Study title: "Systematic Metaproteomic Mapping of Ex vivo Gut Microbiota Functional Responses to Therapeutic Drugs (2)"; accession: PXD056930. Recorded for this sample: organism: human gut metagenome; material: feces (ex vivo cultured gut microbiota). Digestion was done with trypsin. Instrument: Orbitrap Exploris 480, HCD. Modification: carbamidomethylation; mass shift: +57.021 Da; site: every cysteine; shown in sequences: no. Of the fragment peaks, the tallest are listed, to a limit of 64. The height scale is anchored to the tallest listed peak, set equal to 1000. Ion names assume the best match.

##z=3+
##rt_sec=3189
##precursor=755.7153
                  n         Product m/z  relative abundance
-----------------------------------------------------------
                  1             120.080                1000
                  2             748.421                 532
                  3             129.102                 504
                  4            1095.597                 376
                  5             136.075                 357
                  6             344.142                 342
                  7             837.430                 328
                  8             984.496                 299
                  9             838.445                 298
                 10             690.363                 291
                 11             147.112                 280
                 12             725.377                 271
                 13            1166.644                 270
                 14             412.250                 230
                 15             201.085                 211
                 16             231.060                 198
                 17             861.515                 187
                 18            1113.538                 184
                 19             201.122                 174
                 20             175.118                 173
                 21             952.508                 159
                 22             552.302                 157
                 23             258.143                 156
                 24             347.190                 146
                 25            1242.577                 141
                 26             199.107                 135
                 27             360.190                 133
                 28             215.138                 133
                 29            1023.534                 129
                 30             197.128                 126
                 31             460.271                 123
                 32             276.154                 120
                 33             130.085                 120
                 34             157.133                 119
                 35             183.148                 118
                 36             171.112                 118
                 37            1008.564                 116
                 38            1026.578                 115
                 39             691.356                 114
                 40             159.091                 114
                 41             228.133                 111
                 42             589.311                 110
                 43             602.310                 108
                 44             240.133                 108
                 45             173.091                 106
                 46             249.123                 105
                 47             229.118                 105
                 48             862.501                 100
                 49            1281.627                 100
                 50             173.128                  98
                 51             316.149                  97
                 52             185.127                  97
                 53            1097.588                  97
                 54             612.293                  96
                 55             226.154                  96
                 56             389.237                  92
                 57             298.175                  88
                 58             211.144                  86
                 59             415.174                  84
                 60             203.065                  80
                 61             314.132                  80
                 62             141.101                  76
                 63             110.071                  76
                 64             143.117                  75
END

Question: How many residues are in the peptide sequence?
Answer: It has 20 residues.

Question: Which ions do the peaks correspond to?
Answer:
120.080,Imm-F
129.102,y1-18
130.085,y1-17
147.112,y1
226.154,b2
258.143,y2-18
276.154,y2
298.175,int. VPT
314.132,int. PTD
347.190,y3
412.250,b4
460.271,y4
589.311,y5
612.293,int. PTDLNA
690.363,y6
725.377,b7
837.430,y7
952.508,b9
984.496,y8
1023.534,b10
1113.538,y9
1242.577,y10
1281.627,b12

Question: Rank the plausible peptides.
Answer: KPSVPTDLNAEEFFTELAEK - confident, 99%

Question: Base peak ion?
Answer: m/z 120.080: Imm-F, the immonium ion of phenylalanine.